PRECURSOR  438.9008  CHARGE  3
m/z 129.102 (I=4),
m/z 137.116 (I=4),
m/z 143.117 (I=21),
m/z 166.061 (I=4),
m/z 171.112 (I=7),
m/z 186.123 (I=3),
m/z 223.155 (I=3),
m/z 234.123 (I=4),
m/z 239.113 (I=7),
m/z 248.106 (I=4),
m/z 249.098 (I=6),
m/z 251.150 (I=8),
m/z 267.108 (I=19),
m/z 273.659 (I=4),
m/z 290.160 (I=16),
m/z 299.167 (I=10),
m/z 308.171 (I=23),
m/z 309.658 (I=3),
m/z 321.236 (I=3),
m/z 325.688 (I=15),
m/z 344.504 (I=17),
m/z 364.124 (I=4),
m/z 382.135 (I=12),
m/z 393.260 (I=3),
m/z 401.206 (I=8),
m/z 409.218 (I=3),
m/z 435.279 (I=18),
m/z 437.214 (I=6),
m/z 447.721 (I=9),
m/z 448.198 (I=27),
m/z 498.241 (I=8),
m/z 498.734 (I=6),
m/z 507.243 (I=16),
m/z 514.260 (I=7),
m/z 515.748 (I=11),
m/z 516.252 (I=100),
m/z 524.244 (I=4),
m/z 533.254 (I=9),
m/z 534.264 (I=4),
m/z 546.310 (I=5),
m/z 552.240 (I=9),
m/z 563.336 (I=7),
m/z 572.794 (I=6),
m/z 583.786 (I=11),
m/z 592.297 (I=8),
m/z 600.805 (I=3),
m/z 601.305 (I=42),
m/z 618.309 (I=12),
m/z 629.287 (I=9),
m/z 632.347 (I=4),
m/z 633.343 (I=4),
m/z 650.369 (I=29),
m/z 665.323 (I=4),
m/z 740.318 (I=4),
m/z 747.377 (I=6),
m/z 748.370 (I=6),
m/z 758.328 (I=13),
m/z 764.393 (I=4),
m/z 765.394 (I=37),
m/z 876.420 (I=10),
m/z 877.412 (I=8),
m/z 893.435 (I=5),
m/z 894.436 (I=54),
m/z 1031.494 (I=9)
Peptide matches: {"LGIHEDSQNR[Label:13C(6)15N(4)]K[Label:13C(6)15N(2)]": "99%"}
Backbone bonds with an ion: 9 of 10 | Protein's organism: Homo sapiens | Residues the ladder does not order: R10-K11
Peak labels:
321.236  y2+
435.279  y3+
563.336  y4+
650.369  y5+
325.688  y5++
765.394  y6+
894.436  y7+
447.721  y7++
1031.494  y8+
516.252  y8++
344.504  y8+++
572.794  y9++
601.305  y10++
401.206  y10+++
171.112  b2+
665.323  b6+
137.116  y1-H2O+
546.310  y4-NH3+
273.659  y4-NH3++
633.343  y5-NH3+
747.377  y6-H2O+
748.370  y6-NH3+
876.420  y7-H2O+
877.412  y7-NH3+
507.243  y8-H2O++
592.297  y10-H2O++
143.117  a2+
223.155  internal-IH-CO
239.113  internal-HE-CO
249.098  internal-HE-H2O
251.150  internal-IH
267.108  internal-HE
308.171  internal-GIH
364.124  internal-HED-H2O
382.135  internal-HED
409.218  internal-QNR[Label:13C(6)15N(4)]
437.214  internal-GIHE

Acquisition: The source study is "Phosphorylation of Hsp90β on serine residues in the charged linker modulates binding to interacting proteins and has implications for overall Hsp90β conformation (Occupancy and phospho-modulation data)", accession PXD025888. Organism(s): Homo sapiens. The instrument was Orbitrap Fusion.